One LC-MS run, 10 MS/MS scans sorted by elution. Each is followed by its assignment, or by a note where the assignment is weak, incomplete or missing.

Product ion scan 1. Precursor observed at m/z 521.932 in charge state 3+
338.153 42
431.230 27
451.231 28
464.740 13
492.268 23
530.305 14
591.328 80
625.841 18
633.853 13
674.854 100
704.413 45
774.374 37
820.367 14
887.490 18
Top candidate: SQFEGLKDEVAQGR
Confidence: 0.90
Modifications: none
Theoretical neutral mass: 1562.7689 Da
Bonds covered: 4 of 13
Ion assignments: 431.230 is y4 | 530.305 is y5 | 674.854 is y12++ | 774.374 is y7

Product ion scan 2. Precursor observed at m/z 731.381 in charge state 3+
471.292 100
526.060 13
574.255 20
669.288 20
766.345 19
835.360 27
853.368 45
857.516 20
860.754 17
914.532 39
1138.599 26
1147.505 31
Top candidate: SPHSVEESPQSLGSTVVPVQK
Confidence: 0.90
Modifications: none
Theoretical neutral mass: 2191.1121 Da
Bonds covered: 5 of 20
Ion assignments: 471.292 is y4 | 574.255 is b11-H2O++ | 766.345 is b7 | 835.360 is b8-H2O | 853.368 is b8 | 857.516 is y8 | 914.532 is y9 | 1147.505 is b11-H2O

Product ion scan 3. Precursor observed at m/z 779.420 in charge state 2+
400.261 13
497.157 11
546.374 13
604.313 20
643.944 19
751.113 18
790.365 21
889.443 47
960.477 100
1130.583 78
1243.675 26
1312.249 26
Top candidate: KADIGIAVADATDAAR
Confidence: 0.90
Modifications: none
Theoretical neutral mass: 1556.8158 Da
Bonds covered: 6 of 15
Ion assignments: 604.313 is y6 | 790.365 is y8 | 889.443 is y9 | 960.477 is y10 | 1130.583 is y12 | 1243.675 is y13

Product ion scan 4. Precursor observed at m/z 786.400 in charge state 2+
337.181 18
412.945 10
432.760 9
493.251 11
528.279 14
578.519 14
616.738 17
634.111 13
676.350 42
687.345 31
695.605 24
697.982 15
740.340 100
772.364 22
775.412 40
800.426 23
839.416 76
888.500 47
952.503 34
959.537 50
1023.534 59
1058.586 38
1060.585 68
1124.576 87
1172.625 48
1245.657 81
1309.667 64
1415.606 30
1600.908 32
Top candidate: YVGQTAIVPM(ox)TYGR
Confidence: 0.90
Modifications: oxidation on M10
Theoretical neutral mass: 1570.7814 Da
Bonds covered: 6 of 13
Ion assignments: 676.350 is y6-CH4SO | 740.340 is y6 | 775.412 is y7-CH4SO | 839.416 is y7 | 888.500 is y8-CH4SO | 952.503 is y8 | 959.537 is y9-CH4SO | 1023.534 is y9 | 1060.585 is y10-CH4SO | 1124.576 is y10 | 1245.657 is y12-CH4SO | 1309.667 is y12

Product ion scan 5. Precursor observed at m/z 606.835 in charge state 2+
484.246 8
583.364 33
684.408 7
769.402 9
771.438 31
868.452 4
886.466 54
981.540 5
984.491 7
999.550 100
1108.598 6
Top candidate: NVLDSTPLPTR
Confidence: 0.99
Modifications: none
Theoretical neutral mass: 1211.6510 Da
Bonds covered: 5 of 10
Ion assignments: 583.364 is y5 | 684.408 is y6 | 771.438 is y7 | 868.452 is y8-H2O | 886.466 is y8 | 981.540 is y9-H2O | 999.550 is y9

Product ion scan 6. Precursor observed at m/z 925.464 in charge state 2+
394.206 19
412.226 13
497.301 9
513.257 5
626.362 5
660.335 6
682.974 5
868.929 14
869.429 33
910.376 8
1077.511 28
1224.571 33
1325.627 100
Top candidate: LPGGSITFTC(cam)ESWVAPK
Confidence: 0.45
Competing matches: LPGGSLTFTC(cam)ESWVAPK, 0.45
The I/L forms fit the peaks equally well.
Ion assignments under the best match: 394.206 is b5-H2O | 412.226 is b5 | 626.362 is b7 | 868.929 is y16++ | 1077.511 is y9 | 1224.571 is y10 | 1325.627 is y11

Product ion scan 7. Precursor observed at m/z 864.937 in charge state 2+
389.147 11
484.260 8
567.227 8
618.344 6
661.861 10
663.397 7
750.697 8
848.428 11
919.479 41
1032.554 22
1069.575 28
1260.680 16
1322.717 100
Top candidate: NAGPEDLIATEAMLQR
Confidence: 0.90
Modifications: none
Theoretical neutral mass: 1727.8512 Da
Bonds covered: 5 of 15
Ion assignments: 618.344 is y5 | 848.428 is y7 | 919.479 is y8 | 1032.554 is y9 | 1260.680 is y11

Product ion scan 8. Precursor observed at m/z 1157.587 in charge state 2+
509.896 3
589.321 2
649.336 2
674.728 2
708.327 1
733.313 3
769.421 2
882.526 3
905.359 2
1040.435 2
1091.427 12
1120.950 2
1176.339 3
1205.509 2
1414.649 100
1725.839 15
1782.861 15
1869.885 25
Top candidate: FAILSGPTIPIIGEGDEEANDR
Confidence: 0.90
Modifications: none
Theoretical neutral mass: 2313.1489 Da
Bonds covered: 7 of 21
Ion assignments: 733.313 is y6 | 769.421 is b8-H2O | 905.359 is y8 | 1091.427 is y10 | 1414.649 is y13 | 1725.839 is y16 | 1782.861 is y17 | 1869.885 is y18

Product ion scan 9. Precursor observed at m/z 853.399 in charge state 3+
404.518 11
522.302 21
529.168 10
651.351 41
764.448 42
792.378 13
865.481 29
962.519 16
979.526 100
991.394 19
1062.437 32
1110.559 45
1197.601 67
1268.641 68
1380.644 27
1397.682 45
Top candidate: LAEEGFDNDAVEASMNTIEFSLR
Confidence: 0.90
Modifications: none
Theoretical neutral mass: 2557.1642 Da
Bonds covered: 10 of 22
Ion assignments: 522.302 is y4 | 651.351 is y5 | 865.481 is y7 | 979.526 is y8 | 991.394 is b9 | 1062.437 is b10 | 1110.559 is y9 | 1197.601 is y10 | 1268.641 is y11 | 1380.644 is y12-NH3 | 1397.682 is y12

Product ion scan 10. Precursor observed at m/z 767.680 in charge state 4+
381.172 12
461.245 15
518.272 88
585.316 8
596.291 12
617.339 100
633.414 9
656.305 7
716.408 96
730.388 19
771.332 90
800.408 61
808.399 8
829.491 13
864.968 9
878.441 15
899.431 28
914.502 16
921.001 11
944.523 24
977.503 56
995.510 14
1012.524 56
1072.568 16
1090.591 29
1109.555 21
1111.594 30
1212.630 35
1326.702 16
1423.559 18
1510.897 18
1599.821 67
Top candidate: VVMATDLLALTVLKPPGEFGADIVVGSAQR
Confidence: 0.90
Modifications: none
Theoretical neutral mass: 3066.6787 Da
Bonds covered: 11 of 29
Ion assignments: 461.245 is y4 | 518.272 is y5 | 617.339 is y6 | 716.408 is y7 | 730.388 is b7 | 800.408 is y16++ | 829.491 is y8 | 914.502 is b9 | 921.001 is y18++ | 944.523 is y9 | 1072.568 is y11 | 1111.594 is b22-NH3++ | 1599.821 is y16

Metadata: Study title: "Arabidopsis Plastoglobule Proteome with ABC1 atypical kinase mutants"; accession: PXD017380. The specimen is from Arabidopsis thaliana. Conditions of this sample: strain: Col-0; time: 2.5 weeks growth; medium: soil, 16 hour photoperiod. Protein digestion was performed with trypsin. What were the spectra measured on? Q Exactive.